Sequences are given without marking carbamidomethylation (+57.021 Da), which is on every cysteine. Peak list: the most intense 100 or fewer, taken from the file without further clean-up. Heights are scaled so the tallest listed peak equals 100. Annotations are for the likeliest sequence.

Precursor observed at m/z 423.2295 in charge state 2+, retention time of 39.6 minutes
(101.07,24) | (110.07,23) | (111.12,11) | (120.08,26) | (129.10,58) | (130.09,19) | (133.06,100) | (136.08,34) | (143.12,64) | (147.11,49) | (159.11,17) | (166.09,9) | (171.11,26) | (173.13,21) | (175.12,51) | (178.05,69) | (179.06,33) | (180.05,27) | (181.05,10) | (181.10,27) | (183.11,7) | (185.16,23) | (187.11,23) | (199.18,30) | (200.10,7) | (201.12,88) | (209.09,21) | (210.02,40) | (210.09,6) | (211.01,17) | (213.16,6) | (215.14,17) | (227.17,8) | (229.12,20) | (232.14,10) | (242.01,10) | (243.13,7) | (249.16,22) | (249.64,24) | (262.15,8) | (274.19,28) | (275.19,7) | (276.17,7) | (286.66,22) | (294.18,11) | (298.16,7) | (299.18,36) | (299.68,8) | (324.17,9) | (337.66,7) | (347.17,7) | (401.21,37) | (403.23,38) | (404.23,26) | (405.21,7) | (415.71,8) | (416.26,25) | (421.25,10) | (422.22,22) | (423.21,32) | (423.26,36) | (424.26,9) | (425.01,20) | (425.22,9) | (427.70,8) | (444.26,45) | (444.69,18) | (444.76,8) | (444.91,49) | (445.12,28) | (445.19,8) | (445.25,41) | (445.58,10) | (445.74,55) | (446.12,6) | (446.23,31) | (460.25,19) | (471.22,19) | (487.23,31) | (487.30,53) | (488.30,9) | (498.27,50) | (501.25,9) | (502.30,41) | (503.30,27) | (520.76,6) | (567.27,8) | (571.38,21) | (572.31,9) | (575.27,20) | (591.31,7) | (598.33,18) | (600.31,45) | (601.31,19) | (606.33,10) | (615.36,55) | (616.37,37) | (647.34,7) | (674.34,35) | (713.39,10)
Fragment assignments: no ion series assigned
Leading candidate: no confident match
Measured neutral mass: 844.444 Da

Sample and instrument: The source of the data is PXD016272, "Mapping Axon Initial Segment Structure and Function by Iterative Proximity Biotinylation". This sample is of Rattus norvegicus origin. The study maps the proteome of the neuronal axon initial segment by proximity biotinylation in cultured rat hippocampal neurons. BirA* was fused to NF186, Ndel1 or Trim46 to target membrane, cytosolic and microtubule compartments, with a non-targeted mutant (NF186 lacking FIGQY) or a reversed fusion orientation as comparison. Biotinylated proteins were captured on streptavidin and quantified by spectral counts. The sample: strain: Sprague-Dawley; material: primary hippocampal neurons; extract: streptavidin pull-down of biotinylated proteins. The peptides result from digestion with trypsin. The peptide ions were fragmented by HCD.